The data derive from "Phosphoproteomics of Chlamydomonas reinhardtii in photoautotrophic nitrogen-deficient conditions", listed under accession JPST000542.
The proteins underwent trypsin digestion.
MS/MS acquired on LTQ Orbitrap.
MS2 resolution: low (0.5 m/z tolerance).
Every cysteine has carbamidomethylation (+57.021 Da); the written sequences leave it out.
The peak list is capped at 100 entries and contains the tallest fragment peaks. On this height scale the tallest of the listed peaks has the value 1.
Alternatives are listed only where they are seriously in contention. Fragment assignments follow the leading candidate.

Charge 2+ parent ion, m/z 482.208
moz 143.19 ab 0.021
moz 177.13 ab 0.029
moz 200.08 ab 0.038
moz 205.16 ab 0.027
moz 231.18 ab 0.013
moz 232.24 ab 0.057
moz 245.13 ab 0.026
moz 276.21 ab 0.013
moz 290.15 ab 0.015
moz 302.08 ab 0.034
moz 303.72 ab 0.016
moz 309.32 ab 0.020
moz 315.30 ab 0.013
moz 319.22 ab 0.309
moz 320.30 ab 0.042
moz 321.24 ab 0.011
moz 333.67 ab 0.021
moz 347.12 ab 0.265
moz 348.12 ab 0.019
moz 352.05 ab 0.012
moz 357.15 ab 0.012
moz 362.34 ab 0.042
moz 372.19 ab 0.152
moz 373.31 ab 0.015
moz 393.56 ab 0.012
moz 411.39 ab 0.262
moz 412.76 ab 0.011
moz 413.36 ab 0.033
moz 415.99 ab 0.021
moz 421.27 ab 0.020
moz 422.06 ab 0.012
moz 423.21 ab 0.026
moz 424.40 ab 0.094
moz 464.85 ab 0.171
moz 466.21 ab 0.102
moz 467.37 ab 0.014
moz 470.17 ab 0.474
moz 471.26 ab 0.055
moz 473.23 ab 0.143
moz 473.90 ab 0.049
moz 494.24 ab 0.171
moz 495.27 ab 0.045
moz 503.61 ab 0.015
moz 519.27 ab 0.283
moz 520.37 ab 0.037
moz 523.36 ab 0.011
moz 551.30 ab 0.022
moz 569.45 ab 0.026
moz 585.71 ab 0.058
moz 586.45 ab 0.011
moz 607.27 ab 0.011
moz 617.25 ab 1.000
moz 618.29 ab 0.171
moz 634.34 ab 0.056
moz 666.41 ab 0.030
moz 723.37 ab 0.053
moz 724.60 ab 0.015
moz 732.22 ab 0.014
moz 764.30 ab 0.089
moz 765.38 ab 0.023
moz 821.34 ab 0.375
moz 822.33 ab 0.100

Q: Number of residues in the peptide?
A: 9 amino acid residues.

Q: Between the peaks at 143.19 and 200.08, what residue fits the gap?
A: Difference 56.89, in line with glycine (G) (residue mass 57.02).

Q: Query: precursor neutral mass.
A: 962.401 Da [(m/z − 1.00728) × 2].

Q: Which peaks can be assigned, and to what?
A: 232.24 y2 +GR | 470.17 y4 +GT[Phospho] | 617.25 y5 +F | 309.32 y5++ | 764.30 y6 +F | 821.34 y7 +G | 411.39 y7++ | 143.19 b2 +AA | 200.08 b3 +G | 347.12 b4 +F | 494.24 b5 +F | 551.30 b6 +G | 372.19 y4-H3PO4 | 519.27 y5-H3PO4 | 666.41 y6-H3PO4 | 333.67 y6-H3PO4++ | 723.37 y7-H3PO4 | 362.34 y7-H3PO4++ | 634.34 b7-H3PO4 | 319.22 a4 | 466.21 a5 | 473.23 precursor-H2O++ | 373.31 y4-H3PO4 13C | 471.26 y4 13C | 495.27 b5 13C | 520.37 y5-H3PO4 13C | 618.29 y5 13C | 765.38 y6 13C | 822.33 y7 13C

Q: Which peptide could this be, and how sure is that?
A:
1. AAGFFGT[Phospho]GR, 0.99

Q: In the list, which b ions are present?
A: b2, b3, b4, b5 and b6.